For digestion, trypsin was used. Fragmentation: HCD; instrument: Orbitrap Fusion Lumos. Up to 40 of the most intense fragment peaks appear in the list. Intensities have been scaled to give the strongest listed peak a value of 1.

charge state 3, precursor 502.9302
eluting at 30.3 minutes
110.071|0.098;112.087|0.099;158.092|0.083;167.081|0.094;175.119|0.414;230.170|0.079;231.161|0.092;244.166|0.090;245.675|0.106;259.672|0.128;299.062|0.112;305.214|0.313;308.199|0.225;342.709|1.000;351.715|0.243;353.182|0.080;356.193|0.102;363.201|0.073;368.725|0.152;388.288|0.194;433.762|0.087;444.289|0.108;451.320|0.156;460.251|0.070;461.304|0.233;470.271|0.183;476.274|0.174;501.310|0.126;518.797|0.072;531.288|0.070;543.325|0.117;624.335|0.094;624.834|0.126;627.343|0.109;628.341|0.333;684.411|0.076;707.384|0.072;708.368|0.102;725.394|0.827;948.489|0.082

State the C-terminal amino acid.
Arginine, written R.

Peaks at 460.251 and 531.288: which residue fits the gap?
Difference 71.037, in line with alanine (A) (residue mass 71.037).

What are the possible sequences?
- [TMTpro]-RGPS[Phospho]PPASPTR	99%

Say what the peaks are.
* 342.71 = b4-98^2
* 725.39 = y7
* 175.12 = y1
* 628.34 = y6
* 305.21 = cleaved tag
* 308.20 = b3^2
* 470.27 = prec-98^3
* 259.67 = b2^2
* 501.31 = b2-17
* 356.19 = y3-17
* 708.37 = y7-17
* 112.09 = imm. R-17
* 231.16 = b1^2
* 158.09 = y1-17
* 948.49 = y10-98
* 353.18 = int PPAS
* 684.41 = b4-98
* 363.20 = y7^2
* 707.38 = y7-18
* 518.80 = b8-98^2
* 460.25 = y4
* 531.29 = y5

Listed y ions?
y1, y4, y5, y6 and y7.